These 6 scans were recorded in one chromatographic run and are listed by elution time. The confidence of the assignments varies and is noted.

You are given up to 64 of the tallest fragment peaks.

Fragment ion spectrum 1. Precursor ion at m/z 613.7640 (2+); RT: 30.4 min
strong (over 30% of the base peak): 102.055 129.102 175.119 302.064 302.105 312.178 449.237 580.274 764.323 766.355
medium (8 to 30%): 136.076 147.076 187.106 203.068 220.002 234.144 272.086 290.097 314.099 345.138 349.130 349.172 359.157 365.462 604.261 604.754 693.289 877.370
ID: DSEQWMHHR picked at isotope +1
Confidence: very high
Annotated peaks:
102.055	imm(E)
175.119	y1
203.068	b2
312.178	y2
314.099	b3-H2O
345.138	int(SEQ)
449.237	y3
580.274	y4
604.261	prec-H2O++
604.754	prec-NH3++
766.355	y5

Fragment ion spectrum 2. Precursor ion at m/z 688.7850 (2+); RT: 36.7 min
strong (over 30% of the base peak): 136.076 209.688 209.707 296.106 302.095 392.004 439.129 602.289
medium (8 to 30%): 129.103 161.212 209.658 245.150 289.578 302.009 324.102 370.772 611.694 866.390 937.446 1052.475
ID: C(cam)YDATYPSENR picked at isotope +1
Confidence: high
Annotated peaks:
136.076	imm(Y)
296.106	a2
324.102	b2
439.129	b3
602.289	y5
866.390	y7
937.446	y8
1052.475	y9

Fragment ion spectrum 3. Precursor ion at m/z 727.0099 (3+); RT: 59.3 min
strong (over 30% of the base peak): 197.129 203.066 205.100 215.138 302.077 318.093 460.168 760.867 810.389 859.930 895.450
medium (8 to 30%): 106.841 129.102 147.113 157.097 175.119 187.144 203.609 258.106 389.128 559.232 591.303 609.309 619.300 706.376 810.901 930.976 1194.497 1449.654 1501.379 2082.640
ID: SDDAAVVAQESIVDGDRSESK picked at isotope +1
Confidence: high
Annotated peaks:
129.102	y1-H2O
147.113	y1
203.066	b2
258.106	int(QE)
318.093	b3
389.128	b4
460.168	b5
559.232	b6
760.867	y14++
810.389	y15++
859.930	y16++
895.450	y17++
930.976	y18++
1449.654	y13

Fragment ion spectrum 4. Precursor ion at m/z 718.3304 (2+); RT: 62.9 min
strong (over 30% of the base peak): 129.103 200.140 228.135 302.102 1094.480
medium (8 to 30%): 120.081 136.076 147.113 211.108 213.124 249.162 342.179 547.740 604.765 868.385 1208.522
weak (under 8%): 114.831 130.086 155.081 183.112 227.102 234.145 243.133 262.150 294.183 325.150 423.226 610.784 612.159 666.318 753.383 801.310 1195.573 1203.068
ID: NLNPEW(ox)NEEFK
Confidence: moderate
Annotated peaks:
120.081	imm(F)
129.103	y1-H2O
130.086	y1-NH3
147.113	y1
200.140	a2
211.108	b2-NH3
227.102	int(PE)
228.135	b2
294.183	y2
325.150	b3-NH3
342.179	b3
423.226	y3
547.740	y8++
604.765	y9++
801.310	int(PEW(ox)NEE)
868.385	y6
1094.480	y8
1208.522	y9

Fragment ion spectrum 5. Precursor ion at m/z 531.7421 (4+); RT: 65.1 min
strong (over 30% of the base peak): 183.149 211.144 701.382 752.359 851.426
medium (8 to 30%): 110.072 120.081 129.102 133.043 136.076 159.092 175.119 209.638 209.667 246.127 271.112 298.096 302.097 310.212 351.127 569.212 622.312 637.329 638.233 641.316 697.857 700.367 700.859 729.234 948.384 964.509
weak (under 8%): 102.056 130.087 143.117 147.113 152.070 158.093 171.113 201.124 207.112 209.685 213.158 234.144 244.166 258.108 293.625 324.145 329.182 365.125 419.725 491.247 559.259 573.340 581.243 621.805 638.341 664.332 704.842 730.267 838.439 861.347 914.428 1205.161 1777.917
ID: C(cam)HN(deam)GVC(cam)IGAEWHPLEQSK picked at isotope +1
Confidence: high
Annotated peaks:
102.056	imm(E)
110.072	imm(H)
129.102	y1-H2O
130.087	y1-NH3
133.043	a1
147.113	y1
159.092	imm(W)
234.144	y2
246.127	y4++
258.108	int(GAE)
298.096	b2
365.125	b6++
419.725	y7++
491.247	y4
569.212	b5
641.316	y11++
697.857	y12++
701.382	y6
729.234	b6
838.439	y7

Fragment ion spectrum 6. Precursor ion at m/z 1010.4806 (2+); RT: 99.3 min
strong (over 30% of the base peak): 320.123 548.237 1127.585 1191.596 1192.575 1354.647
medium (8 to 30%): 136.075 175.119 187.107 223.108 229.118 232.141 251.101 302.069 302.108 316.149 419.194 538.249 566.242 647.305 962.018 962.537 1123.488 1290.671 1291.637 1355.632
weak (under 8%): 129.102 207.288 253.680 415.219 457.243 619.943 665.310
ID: SYSVEVYPLC(cam)LM(ox)LTDGR picked at isotope +1
Confidence: high
Annotated peaks:
136.075	imm(Y)
175.119	y1
187.107	int(SV)
223.108	a2
229.118	int(VE)
232.141	y2
251.101	b2
316.149	int(SVE)
320.123	b3-H2O
415.219	int(SVEV)
419.194	b4-H2O
538.249	a5
548.237	b5-H2O
566.242	b5
647.305	b6-H2O
665.310	b6
1127.585	y10-CH4SO
1191.596	y10
1354.647	y11

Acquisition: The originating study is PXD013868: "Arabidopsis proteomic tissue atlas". The biological material was derived from Arabidopsis thaliana. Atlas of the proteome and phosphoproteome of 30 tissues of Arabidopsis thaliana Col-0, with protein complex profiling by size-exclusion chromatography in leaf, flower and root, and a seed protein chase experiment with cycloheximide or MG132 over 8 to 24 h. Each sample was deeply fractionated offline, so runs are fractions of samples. Tissues homogenized, trypsin digested; full proteome fractionated by hydrophilic strong anion exchange (24 fractions), phosphopeptides IMAC-enriched and basic RP fractionated; native SEC (Superose 6, 80 fractions); DDA on Q Exactive HF. Conditions of this sample: strain: Columbia-0; genotype: wild type. The peptides come from proteins digested with trypsin. Spectra were acquired by HCD fragmentation; the instrument was Q Exactive HF.